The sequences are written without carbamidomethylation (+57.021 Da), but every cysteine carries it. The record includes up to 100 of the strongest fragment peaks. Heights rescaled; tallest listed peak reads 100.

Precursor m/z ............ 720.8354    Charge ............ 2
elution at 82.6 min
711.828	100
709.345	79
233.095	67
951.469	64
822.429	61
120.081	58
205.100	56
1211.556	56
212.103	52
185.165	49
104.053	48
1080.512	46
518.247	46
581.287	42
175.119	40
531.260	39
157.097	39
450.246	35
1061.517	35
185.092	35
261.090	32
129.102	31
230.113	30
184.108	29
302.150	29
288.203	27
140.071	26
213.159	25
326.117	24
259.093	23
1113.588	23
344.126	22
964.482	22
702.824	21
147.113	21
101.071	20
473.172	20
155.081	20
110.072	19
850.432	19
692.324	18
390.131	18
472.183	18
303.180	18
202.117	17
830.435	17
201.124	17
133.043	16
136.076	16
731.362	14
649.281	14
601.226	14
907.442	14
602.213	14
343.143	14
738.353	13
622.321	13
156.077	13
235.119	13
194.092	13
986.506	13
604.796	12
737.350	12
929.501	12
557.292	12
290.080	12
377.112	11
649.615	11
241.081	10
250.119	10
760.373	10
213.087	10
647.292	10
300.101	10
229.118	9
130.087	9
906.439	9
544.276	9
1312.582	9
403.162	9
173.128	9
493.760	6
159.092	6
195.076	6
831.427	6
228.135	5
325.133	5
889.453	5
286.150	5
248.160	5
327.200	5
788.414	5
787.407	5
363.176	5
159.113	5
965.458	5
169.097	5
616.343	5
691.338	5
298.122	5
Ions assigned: 175.119 = y1 +R | 303.180 = y2 +Q | 450.246 = y3 +F | 581.287 = y4 +M | 709.345 = y5 +Q | 822.429 = y6 +I | 951.469 = y7 +E | 1080.512 = y8 +E | 1211.556 = y9 +M | 230.113 = b2 +QT | 286.150 = y2-NH3 | 692.324 = y5-NH3 | 212.103 = b2-H2O | 213.087 = b2-NH3 | 343.143 = b3-H2O | 344.126 = b3-NH3 | 472.183 = b4-H2O | 473.172 = b4-NH3 | 601.226 = b5-H2O | 602.213 = b5-NH3 | 101.071 = a1 | 202.117 = a2 | 711.828 = prec-H2O++ | 205.100 = int(TM-CO) | 233.095 = int(TM) | 241.081 = int(EE-H2O) | 259.093 = int(EE) | 261.090 = int(ME) | 390.131 = int(MEE) | 104.053 = immonium M | 120.081 = immonium F
Matches:
- QTMEEIQMFQR (near certain, 99%)
Molecular formula: C60H97N17O20S2
Mass error: +1.8 ppm
Backbone bonds with an ion: 9 of 10
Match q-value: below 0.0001
Protein's organism: Nematostella vectensis
Neutral mass: 1439.656 Da

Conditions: The sample analysed here came from Nematostella vectensis. Digestion protease: trypsin. The fragmentation method was HCD, and the measurements were made on Q Exactive.